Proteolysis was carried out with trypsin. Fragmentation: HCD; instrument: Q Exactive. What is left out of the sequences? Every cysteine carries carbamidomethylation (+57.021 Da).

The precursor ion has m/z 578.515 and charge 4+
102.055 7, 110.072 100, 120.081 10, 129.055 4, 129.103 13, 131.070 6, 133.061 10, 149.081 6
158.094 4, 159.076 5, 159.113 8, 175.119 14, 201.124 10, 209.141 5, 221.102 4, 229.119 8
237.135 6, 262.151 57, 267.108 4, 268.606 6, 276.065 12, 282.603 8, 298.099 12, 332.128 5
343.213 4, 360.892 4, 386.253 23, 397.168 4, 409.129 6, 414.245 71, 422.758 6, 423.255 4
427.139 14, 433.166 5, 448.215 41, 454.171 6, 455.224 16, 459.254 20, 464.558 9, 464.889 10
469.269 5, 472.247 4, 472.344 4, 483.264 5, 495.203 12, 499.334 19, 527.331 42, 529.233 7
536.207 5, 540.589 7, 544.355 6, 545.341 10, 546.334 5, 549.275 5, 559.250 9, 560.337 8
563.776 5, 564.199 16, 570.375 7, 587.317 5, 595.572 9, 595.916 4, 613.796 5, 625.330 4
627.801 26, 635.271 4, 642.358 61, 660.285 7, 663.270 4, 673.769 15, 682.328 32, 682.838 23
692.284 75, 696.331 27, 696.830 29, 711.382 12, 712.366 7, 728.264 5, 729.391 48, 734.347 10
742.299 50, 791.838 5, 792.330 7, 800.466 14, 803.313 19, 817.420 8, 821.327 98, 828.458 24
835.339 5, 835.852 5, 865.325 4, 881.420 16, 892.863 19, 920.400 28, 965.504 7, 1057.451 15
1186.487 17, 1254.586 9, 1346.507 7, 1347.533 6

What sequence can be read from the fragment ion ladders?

The precursor has m/z 578.515 and charge 4+, which gives a neutral mass of 2310.031 Da.

y ladder (C-terminus first), start = water + proton (19.018):
y1 175.119: +156.101 = R
y2 262.151: +87.032 = S
y(n) 448.215: +186.064 = a gap consistent with W, or A + D, or E + G
y(n) 692.284: +244.069 = a gap consistent with D + E, or M(+15.99) + P
y(n) 821.327: +129.043 = E
y(n) 920.400: +99.073 = V
y(n) 1057.451: +137.051 = H
y(n) 1186.487: +129.036 = E
y(n) 1346.507: +160.020 = C(+57.02)
The gap from the last y ion to the whole peptide (MH+) is 964.53, which corresponds to a stretch that the mass alone does not identify

From a start of one proton (1.007), the b ions read from the N-terminal end:
b(n) 343.213: +342.206 = a stretch that the mass alone does not identify
b(n) 414.245: +71.032 = A
b(n) 527.331: +113.086 = L/I
b(n) 642.358: +115.027 = possibly D
b(n) 729.391: +87.033 = S
b(n) 828.458: +99.067 = V
b(n) 965.504: +137.046 = H
b(n) 1254.586: +289.082 = a gap consistent with C(+57.02) + E

The steps fix <342.206>AL<115.027>SVHCEHVE<244.069><186.064>SR, where a mass stands for residues that they leave open. Any L could be I.

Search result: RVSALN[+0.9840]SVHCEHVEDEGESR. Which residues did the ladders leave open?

RVS weighs 342.202, for the gap of 342.206.
N[+0.9840] weighs 115.027, for the gap of 115.027.
DE weighs 244.070, for the gap of 244.069.
GE weighs 186.064, for the gap of 186.064.
Whole peptide: calculated 2310.029 Da, measured 2310.031.

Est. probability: 99%
Matched peaks:
175.119 y1
262.151 y2
448.215 y4
692.284 y6
821.327 y7
920.400 y8
1057.451 y9
529.233 y9(2+)
1186.487 y10
1346.507 y11
673.769 y11(2+)
742.299 y12(2+)
495.203 y12(3+)
791.838 y13(2+)
835.339 y14(2+)
892.863 y15(2+)
595.572 y15(3+)
343.213 b3
414.245 b4
527.331 b5
642.358 b6
729.391 b7
828.458 b8
965.504 b9
483.264 b9(2+)
1254.586 b11
627.801 b11(2+)
696.331 b12(2+)
464.558 b12(3+)
540.589 b14(3+)
158.094 y1-NH3
559.250 y5-H2O
803.313 y7-H2O
120.081 b2-NH3(2+)
625.330 b6-NH3
711.382 b7-H2O
712.366 b7-NH3
386.253 a4
499.334 a5
800.466 a8
159.076 int. SA
201.124 int. LN[+0.9840]-CO
209.141 int. VH-CO
229.119 int. LN[+0.9840]
237.135 int. VH
267.108 int. EH
298.099 int. HC
397.168 int. VHC
409.129 int. HCE-H2O
427.139 int. HCE
564.199 int. HCEH
102.055 imm(E)
110.072 imm(H)
464.889 b12(3+) M+1
696.830 b12(2+) M+1